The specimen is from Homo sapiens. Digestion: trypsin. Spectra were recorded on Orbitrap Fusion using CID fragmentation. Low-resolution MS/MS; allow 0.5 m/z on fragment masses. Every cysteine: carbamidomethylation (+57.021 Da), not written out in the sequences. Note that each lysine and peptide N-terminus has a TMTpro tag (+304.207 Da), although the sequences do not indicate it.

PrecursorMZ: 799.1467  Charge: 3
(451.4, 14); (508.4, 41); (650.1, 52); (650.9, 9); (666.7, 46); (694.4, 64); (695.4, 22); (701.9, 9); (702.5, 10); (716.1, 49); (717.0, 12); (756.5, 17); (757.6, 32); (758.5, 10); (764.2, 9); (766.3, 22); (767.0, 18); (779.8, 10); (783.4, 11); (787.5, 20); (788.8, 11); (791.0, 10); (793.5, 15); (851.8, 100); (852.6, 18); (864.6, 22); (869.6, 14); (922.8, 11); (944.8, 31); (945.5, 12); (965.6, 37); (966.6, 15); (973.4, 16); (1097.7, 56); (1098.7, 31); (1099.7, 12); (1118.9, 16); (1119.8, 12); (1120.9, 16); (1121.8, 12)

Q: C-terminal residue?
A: K (lysine).

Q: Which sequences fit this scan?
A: LAGPIIVEPHVTAVWGK
Assignment confidence: secure
Other candidates: none

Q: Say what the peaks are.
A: 451.4 [y1+ +K]; 508.4 [y2+ +G]; 694.4 [y3+ +W]; 793.5 [y4+ +V]; 864.6 [y5+ +A]; 965.6 [y6+ +T]; 650.1 [y9++ +PHV]; 764.2 [y11++ +VE]; 756.5 [b5+]; 869.6 [b6+ +I]; 1097.7 [b8+ +VE]; 666.7 [b10++ +PH]; 716.1 [b11++ +V]; 851.8 [b14++ +TAV]; 944.8 [b15++ +W]; 973.4 [b16++ +G]; 757.6 [b12-H2O++]; 695.4 [y3+ isotope]; 966.6 [y6+ isotope]; 1098.7 [b8+ isotope]

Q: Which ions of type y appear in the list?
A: y1, y2, y3, y4, y5, y6, y9 and y11.

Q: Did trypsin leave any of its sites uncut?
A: Count: 0.